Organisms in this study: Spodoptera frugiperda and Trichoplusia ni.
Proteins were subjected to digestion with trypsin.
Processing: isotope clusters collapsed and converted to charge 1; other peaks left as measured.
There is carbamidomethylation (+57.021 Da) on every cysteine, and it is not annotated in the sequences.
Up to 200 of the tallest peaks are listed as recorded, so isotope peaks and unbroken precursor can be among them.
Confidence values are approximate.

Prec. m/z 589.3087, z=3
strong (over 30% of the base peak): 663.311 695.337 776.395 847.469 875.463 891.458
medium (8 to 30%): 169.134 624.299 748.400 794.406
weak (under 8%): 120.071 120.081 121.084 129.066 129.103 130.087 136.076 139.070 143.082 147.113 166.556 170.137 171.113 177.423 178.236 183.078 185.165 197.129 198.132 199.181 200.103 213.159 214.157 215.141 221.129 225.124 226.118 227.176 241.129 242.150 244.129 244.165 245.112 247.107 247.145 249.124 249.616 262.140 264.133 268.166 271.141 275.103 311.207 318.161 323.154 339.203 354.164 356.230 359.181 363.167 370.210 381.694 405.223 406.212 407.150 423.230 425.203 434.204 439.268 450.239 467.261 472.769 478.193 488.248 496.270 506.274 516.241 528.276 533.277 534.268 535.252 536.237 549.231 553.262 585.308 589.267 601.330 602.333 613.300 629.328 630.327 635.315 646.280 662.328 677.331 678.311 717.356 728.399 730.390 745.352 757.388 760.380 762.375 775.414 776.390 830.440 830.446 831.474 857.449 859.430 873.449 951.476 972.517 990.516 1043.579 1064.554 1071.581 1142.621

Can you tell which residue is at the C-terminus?
Lysine (K)

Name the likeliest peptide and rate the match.
FTREEIVPVAAQYDK (99%)

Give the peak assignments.
120.08 imm(F), 121.08 imm(F) M+1, 129.10 y1-H2O, 130.09 y1-NH3, 136.08 imm(Y), 143.08 internal AA, 147.11 y1, 169.13 internal VP-CO, 170.14 internal VP-CO M+1, 171.11 internal VA, 185.17 internal IV-CO, 197.13 internal VP, 198.13 internal VP M+1, 200.10 internal AQ, 213.16 internal IV, 221.13 a2, 242.15 internal VAA, 244.13 y2-H2O, 245.11 y2-NH3, 249.12 b2, 262.14 y2, 268.17 internal PVA, 271.14 internal AAQ, 323.15 b5-H2O(2+), 339.20 internal PVAA, 363.17 internal AQY, 370.21 internal VAAQ, 405.22 b3, 425.20 y3, 434.20 internal AAQY, 467.26 internal PVAAQ, 478.19 internal AQYD, 506.27 a4, 516.24 internal TREE, 528.28 internal REEI, 534.27 b4, 535.25 y4-H2O, 536.24 y4-NH3, 553.26 y4, 624.30 y5, 630.33 internal PVAAQY, 635.32 a5, 646.28 b5-NH3, 663.31 b5, 677.33 y6-H2O, 678.31 y6-NH3, 695.34 y6, 748.40 a6, 776.40 b6, 794.41 y7, 847.47 a7, 857.45 b7-H2O, 873.45 y8-H2O, 875.46 b7, 891.46 y8, 972.52 b8, 1071.58 b9, 1142.62 b10

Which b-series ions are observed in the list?
b2, b3, b4, b5, b6, b7, b8, b9 and b10.

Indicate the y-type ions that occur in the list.
y1, y2, y3, y4, y5, y6, y7 and y8.

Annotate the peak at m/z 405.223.
Peak at m/z 405.223, assigned b3: the first 3 residues (FTR), charge 1+.

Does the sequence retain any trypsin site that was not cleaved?
The enzyme failed to cut after R3, giving a count of 1.